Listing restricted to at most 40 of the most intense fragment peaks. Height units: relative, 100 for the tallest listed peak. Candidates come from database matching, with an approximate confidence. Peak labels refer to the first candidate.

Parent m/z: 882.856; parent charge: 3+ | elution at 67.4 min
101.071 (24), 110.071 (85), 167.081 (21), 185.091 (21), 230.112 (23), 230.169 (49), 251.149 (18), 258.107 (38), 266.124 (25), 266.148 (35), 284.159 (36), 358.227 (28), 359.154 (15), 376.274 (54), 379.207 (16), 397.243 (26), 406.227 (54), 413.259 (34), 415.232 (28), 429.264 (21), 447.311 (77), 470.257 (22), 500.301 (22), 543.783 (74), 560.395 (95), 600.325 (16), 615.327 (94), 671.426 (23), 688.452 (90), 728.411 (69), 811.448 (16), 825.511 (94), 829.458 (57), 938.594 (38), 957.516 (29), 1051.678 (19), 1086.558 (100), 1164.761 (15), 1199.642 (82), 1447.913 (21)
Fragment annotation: 376.274 = y1 +K[TMT6plex] | 447.311 = y2 +A | 560.395 = y3 +L | 688.452 = y4 +Q | 825.511 = y5 +H | 413.259 = y5^2+ | 938.594 = y6 +L | 1051.678 = y7 +L | 1164.761 = y8 +L | 1447.913 = y11 +PSV | 358.227 = b1 +[TMT6plex]-Q | 429.264 = b2 +A | 500.301 = b3 +A | 615.327 = b4 +D | 728.411 = b5 +L | 829.458 = b6 +T | 957.516 = b7 +Q | 1086.558 = b8 +E | 1199.642 = b9 +L | 671.426 = y4-17 | 811.448 = b6-18 | 167.081 = int PS-18 | 185.091 = int PS | 230.112 = int TQ | 251.149 = int LH | 258.107 = int QE | 266.124 = int HQ | 266.148 = int PSV-18 | 284.159 = int PSV | 359.154 = int TQE | 379.207 = int LHQ | 397.243 = int LPSV | 101.071 = imm. Q | 110.071 = imm. H | 230.169 = intact tag
Proposed peptides:
- [TMT6plex]-QAADLTQELPSVLLLHQLAK[TMT6plex], probability 99%
Theoretical neutral mass: 2645.5522 Da; Share of listed intensity explained: 89%; Backbone bonds with an ion: 17 of 19; Source protein: Beta-1,3-glucosyltransferase (B3GLCT, Q6Y288); Residues: 84-103; Measured neutral mass: 2645.546 Da

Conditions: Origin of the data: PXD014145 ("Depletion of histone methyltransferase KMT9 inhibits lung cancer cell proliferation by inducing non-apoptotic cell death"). Sampled organism(s): Homo sapiens. Sample conditions: strain: A549; material: cells; time: 3 days after transfection; medium: DMEM with 10% fetal calf serum; mixed conditions: siControl and siKMT9alpha knock-down, 4 replicates each. Proteins were proteolysed with trypsin. Note that the data were acquired on Q Exactive with HCD fragmentation.